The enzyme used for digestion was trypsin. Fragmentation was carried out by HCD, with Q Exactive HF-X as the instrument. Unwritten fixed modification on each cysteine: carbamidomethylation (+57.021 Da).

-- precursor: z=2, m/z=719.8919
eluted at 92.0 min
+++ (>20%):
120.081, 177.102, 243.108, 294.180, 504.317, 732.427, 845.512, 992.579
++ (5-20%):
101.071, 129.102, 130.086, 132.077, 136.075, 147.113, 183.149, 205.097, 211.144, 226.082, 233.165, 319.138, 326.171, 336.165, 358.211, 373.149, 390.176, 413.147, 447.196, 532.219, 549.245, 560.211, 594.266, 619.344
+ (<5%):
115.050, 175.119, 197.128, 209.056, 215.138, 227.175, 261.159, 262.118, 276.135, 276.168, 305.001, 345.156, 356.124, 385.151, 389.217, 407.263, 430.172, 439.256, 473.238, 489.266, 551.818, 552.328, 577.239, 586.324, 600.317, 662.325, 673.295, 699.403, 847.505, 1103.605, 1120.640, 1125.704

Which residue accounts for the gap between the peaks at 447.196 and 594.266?
The distance between the peaks is 147.070, which fits the residue mass of phenylalanine (F), 147.068.

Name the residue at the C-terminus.
The residue is lysine (K).

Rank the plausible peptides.
GFNQFILDPIFK
Confidence in the match: near certain

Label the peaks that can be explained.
{"immonium Q": 101.071, "immonium F": 120.081, "y1-H2O+": 129.102, "y1-NH3+": 130.086, "y1+": 147.113, "a2+": 177.102, "internal PI-CO": 183.149, "b2+": 205.097, "internal PI": 211.144, "internal IL": 227.175, "internal FI-CO": 233.165, "internal NQ": 243.108, "internal FI": 261.159, "internal FN": 262.118, "internal QF": 276.135, "y2-H2O+": 276.168, "y2+": 294.180, "b3+": 319.138, "internal LDP": 326.171, "internal PIF": 358.211, "internal QFI": 389.217, "internal FNQ": 390.176, "y3+": 407.263, "b4-NH3+": 430.172, "internal ILDP": 439.256, "b4+": 447.196, "internal DPIF": 473.238, "y4+": 504.317, "y9-H2O++": 551.818, "b5-NH3+": 577.239, "b5+": 594.266, "y5+": 619.344, "y6+": 732.427, "y7+": 845.512, "y8+": 992.579, "y9-NH3+": 1103.605, "y9+": 1120.640}

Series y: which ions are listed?
y1, y2, y3, y4, y5, y6, y7, y8 and y9.

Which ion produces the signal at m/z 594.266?
What appears at m/z 594.266 is b5+, namely the first 5 residues (GFNQF), charge 1+.

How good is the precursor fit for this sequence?
A theoretical m/z of 719.8901 puts the error at +2.5 ppm.